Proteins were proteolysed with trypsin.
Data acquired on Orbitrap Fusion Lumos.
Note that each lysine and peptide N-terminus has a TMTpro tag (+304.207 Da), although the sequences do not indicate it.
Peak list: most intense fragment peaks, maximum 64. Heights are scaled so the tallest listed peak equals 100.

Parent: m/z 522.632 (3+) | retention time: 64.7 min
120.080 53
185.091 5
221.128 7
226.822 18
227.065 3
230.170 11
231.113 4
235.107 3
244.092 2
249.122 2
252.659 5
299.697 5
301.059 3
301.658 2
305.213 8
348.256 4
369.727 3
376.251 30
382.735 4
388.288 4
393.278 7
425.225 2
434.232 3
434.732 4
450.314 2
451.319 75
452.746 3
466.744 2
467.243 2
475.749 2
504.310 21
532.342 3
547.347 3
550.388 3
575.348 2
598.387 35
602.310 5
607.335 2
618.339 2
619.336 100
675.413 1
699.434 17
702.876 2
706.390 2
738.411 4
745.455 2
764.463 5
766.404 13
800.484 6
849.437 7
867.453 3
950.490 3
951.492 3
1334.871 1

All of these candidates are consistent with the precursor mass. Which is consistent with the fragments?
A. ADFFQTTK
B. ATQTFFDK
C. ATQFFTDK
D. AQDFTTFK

Candidate D.

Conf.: 99%
Peaks accounted for:
| m/z | ion |
|---|---|
| 120.08 | immonium F |
| 221.13 | FT-CO internal |
| 231.11 | FT-H2O internal |
| 244.09 | QD internal |
| 249.12 | FT internal |
| 299.70 | y2++ |
| 305.21 | whole tag |
| 348.26 | a1 |
| 376.25 | b1 |
| 451.32 | y1 |
| 504.31 | b2 |
| 598.39 | y2 |
| 602.31 | b3-NH3 |
| 619.34 | b3 |
| 699.43 | y3 |
| 738.41 | a4 |
| 766.40 | b4 |
| 800.48 | y4 |
| 849.44 | b5-H2O |
| 867.45 | b5 |
| 950.49 | b6-H2O |
| 951.49 | b6-H2O isotope |